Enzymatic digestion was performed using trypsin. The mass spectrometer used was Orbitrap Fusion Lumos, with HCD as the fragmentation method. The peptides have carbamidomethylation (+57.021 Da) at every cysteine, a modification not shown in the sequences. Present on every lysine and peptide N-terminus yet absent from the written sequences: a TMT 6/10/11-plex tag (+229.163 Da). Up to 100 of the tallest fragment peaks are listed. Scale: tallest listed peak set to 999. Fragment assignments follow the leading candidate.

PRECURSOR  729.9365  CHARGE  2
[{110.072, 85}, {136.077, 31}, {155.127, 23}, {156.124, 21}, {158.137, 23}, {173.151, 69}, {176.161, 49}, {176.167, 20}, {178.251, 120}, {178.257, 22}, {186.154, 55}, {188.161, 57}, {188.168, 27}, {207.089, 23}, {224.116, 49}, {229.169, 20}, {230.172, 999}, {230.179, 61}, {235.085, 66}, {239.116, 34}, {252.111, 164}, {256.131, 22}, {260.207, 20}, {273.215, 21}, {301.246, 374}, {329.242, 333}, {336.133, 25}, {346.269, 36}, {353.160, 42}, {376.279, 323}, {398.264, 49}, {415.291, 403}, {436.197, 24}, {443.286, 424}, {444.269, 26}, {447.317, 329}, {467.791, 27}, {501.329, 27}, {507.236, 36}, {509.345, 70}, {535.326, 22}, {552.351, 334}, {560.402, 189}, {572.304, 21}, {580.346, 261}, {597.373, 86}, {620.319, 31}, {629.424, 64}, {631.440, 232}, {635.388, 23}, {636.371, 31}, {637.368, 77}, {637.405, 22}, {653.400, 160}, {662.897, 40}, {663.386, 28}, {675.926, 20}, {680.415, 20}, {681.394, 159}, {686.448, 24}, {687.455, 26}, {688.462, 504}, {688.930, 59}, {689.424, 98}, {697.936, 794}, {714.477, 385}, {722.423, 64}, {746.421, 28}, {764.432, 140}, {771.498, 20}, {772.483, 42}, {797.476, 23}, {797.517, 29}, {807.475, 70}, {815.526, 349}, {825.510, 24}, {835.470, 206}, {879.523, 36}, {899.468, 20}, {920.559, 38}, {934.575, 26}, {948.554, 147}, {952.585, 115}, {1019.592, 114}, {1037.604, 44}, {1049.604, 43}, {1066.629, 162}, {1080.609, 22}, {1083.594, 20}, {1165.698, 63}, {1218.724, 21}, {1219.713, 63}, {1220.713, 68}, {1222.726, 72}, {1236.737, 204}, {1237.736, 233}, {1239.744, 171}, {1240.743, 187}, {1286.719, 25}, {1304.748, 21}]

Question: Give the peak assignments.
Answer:
- y(1), 376.279
- y(2), 447.317
- y(3), 560.402
- y(4), 631.440
- y(6), 879.523
- b(1), 329.242
- b(2), 443.286
- b(3), 580.346
- b(4), 681.394
- b(6), 899.468
- b(8), 1083.594
- y(5)-64, 714.477
- y(6)-64, 815.526
- y(7)-64, 952.585
- y(8)-64, 1066.629
- b(4)-18, 663.386
- b(5)-64, 764.432
- b(6)-64, 835.470
- b(7)-64, 948.554
- b(8)-64, 1019.592
- a(1), 301.246
- a(2), 415.291
- a(3), 552.351
- a(4), 653.400
- prec-64^2+, 697.936
- int. NHT, 353.160
- imm H, 110.072
- intact tag, 230.172

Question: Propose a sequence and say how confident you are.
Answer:
#1 VNHTM[+15.9949]ALAK (prob. 99%)

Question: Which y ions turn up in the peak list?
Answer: y1, y2, y3, y4 and y6.

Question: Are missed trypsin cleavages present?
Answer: None.

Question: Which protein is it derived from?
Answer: C_GCAxxG_C_C family protein (Dhaf_1199, B8G142), residues 96 to 104.

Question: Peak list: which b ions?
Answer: b1, b2, b3, b4, b6 and b8.